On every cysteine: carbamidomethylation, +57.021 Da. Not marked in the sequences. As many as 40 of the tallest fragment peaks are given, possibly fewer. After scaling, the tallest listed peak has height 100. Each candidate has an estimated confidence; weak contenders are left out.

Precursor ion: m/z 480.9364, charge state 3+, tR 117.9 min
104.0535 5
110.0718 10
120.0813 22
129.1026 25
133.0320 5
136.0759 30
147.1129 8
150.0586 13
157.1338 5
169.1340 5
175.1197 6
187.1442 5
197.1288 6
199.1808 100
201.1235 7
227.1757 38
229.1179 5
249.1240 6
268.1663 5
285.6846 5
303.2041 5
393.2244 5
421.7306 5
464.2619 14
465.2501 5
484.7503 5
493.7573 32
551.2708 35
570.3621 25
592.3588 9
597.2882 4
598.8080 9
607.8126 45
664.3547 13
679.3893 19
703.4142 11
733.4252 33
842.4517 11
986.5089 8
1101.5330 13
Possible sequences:
* ILLDGSYSKAFAR: 0.99
Modified residues: none
Formula: C66H105N17O19
Error: +7.0 ppm
Organism: Homo sapiens
Observed mass: 1439.787 Da
Order not fixed by the main ion series: F11-A12
Marked peaks: 120.0813 = F immonium | 136.0759 = Y immonium | 175.1197 = y1 | 199.1808 = a2 | 201.1235 = internal LD-CO | 227.1757 = b2 | 229.1179 = internal LD | 393.2244 = y3 | 421.7306 = y7^2 | 464.2619 = y4 | 465.2501 = y8^2 | 484.7503 = y9-H2O^2 | 493.7573 = y9^2 | 551.2708 = y10^2 | 592.3588 = y5 | 598.8080 = y11-H2O^2 | 607.8126 = y11^2 | 664.3547 = y12^2 | 679.3893 = y6 | 842.4517 = y7 | 986.5089 = y9 | 1101.5330 = y10

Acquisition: The origin of the sample is Homo sapiens. Experimental condition: material: glioblastoma cell line cells. Ion dissociation was performed by HCD.